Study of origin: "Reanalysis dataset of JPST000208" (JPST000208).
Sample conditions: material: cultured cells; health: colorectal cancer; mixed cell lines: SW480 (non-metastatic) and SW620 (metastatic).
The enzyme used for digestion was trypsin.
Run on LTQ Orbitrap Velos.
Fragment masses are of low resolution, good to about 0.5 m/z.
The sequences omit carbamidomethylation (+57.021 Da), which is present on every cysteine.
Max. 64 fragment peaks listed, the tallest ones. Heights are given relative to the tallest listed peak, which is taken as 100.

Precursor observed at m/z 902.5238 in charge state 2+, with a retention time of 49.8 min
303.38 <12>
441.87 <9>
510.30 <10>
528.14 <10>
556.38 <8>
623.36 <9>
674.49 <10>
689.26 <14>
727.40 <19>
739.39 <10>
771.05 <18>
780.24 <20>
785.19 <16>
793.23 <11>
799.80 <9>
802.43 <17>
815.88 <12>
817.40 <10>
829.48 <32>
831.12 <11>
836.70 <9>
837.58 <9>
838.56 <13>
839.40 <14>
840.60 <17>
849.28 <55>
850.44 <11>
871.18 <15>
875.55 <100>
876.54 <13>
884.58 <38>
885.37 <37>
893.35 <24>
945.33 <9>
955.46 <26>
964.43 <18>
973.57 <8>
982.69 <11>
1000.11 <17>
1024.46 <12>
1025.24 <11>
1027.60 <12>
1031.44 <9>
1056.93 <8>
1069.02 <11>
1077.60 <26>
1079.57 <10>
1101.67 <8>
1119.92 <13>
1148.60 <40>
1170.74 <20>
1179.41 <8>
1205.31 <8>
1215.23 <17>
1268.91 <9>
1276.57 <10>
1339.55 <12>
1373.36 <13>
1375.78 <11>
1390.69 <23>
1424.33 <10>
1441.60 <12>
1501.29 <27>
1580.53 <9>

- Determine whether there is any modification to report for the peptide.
  No, none.

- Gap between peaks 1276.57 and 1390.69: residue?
  Between the peaks lies a gap of 114.12, matching asparagine (N), for which the residue mass is 114.04.

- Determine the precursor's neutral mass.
  The expression (m/z − 1.00728) × 2 evaluates to 1803.033 Da.

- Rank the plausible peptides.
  {"ISNVNKALDFIASKGVK": 0.99}

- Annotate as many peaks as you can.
  303.38 y3
510.30 b5-H2O
528.14 b5
727.40 b7
802.43 y15++
829.48 b16++
840.60 b8
849.28 y8
850.44 y8 M+1
893.35 parent-H2O++
955.46 b9
964.43 y9
1077.60 y10
1148.60 y11
1276.57 y12
1390.69 y13

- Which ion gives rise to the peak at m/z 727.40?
  The peak at m/z 727.40 is the ion b7, which here means the first 7 residues (ISNVNKA), charge 1+.

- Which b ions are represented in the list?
  b5, b7, b8, b9 and b16.

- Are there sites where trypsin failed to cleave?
  n = 2; after K6 and K14.